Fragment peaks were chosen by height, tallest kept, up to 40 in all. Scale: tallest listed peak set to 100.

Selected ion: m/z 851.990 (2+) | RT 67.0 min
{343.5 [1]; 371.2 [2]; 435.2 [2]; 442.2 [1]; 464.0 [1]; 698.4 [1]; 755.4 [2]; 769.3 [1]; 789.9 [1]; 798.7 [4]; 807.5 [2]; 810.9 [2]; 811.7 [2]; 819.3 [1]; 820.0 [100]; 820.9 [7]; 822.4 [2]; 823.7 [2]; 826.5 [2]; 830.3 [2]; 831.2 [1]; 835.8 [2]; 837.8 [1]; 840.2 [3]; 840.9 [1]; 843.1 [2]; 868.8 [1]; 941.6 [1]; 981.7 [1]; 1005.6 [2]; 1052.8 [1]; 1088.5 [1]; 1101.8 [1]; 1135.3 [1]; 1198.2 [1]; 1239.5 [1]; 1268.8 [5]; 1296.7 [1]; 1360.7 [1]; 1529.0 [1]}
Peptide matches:
  (+229.16)-LVQQGLLTADM(+15.99)LR	highly likely
Elemental formula: C71[13C]4H132N19[15N]O22S | Calculated monoisotopic mass: 1701.9650 Da | Share of listed intensity explained: 6% | Bonds covered: 2 of 12 | Protein match: ATP-dependent RNA helicase SUPV3L1, mitochondrial (Supv3l1, Q80YD1) | Residues: 737-749 | Measured neutral mass: 1701.965 Da | Order not fixed by the main ion series: L1-G5, L6-D10, M11-R13
Fragment ions:
* 755.4 = b5
* 843.1 = precursor-18(2+)
* 1268.8 = b10

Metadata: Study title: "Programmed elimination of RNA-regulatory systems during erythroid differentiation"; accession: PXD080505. Species listed for the study: Homo sapiens and Mus musculus. Recorded for this sample: material: sorted blood reticulocytes; method: TMT multiplexed, SPS-MS3 with FAIMS; fraction: BPRP fraction 11. The sample was digested using trypsin. Method used for fragmentation: CID. Low-resolution MS/MS; allow 0.5 m/z on fragment masses.